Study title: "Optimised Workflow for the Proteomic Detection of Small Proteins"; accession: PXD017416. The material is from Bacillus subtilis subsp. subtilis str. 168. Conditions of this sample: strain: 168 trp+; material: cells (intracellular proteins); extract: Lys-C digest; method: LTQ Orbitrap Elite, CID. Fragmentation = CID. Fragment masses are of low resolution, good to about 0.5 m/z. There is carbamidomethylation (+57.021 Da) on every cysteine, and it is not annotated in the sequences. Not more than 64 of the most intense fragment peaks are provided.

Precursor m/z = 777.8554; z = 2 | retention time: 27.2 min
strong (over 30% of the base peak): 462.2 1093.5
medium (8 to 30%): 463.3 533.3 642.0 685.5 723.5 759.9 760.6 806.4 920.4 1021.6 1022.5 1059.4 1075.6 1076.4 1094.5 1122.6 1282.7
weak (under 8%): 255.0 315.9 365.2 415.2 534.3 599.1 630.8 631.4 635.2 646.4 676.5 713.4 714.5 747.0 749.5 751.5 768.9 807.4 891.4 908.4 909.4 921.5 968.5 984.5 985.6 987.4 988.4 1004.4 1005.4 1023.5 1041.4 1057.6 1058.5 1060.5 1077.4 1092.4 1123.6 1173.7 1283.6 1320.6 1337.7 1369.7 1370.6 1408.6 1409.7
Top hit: NASCTTNCLAPFAK (prob. 0.99)
Mods: only the fixed ones | Theoretical neutral mass: 1553.6966 Da | Precursor error: -0.3 ppm | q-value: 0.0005 | Source protein: Glyceraldehyde-3-phosphate dehydrogenase 1 (gapA, P09124) | Position in protein: 149-162 | Taxon: Bacillus subtilis | Neutral mass: 1553.696 Da | Termini: one end was not made by the enzyme
Identified fragments: 365.2 y3+, 462.2 y4+, 533.3 y5+, 646.4 y6+, 806.4 y7+, 920.4 y8+, 1021.6 y9+, 1122.6 y10+, 1282.7 y11+, 642.0 y11++, 1369.7 y12+, 685.5 y12++, 534.3 b5+, 635.2 b6+, 909.4 b8+, 1093.5 b10+, 1337.7 b12+, 1408.6 b13+, 255.0 b3-H2O+, 415.2 b4-H2O+, 891.4 b8-H2O+, 1004.4 b9-H2O+, 1075.6 b10-H2O+, 1076.4 b10-NH3+, 1320.6 b12-NH3+, 768.9 p-H2O++, 463.3 y4+ isotope, 807.4 y7+ isotope, 921.5 y8+ isotope, 1077.4 b10-NH3+ isotope, 1094.5 b10+ isotope, 1123.6 y10+ isotope, 1283.6 y11+ isotope, 1370.6 y12+ isotope, 1409.7 b13+ isotope